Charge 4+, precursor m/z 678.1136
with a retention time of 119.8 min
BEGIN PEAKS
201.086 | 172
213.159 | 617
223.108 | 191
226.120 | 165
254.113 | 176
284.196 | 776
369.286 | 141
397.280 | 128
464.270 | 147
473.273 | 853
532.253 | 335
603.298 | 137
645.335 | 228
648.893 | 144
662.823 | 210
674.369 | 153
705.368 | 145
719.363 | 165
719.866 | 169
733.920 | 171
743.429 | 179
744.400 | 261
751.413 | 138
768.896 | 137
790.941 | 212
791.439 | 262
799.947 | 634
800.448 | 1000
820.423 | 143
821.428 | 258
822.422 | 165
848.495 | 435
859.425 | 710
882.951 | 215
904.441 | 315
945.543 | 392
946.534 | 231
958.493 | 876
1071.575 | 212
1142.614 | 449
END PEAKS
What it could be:
  [Acetyl]-ASASGAMAKHEQILVLDPPTDLKFK: very low, 25%
Peak annotations: y7 = 848.495, y8 = 945.543, y8^2 = 473.273, b2 = 201.086, b13^2 = 662.823, b14^2 = 719.363, b15^2 = 768.896, b17^2 = 882.951, y8-H2O^2 = 464.270, b3-H2O = 254.113, b14^2 isotope = 719.866

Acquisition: Species in the dataset: Homo sapiens and Mus musculus. Cleaved with trypsin. The instrument used was Q Exactive.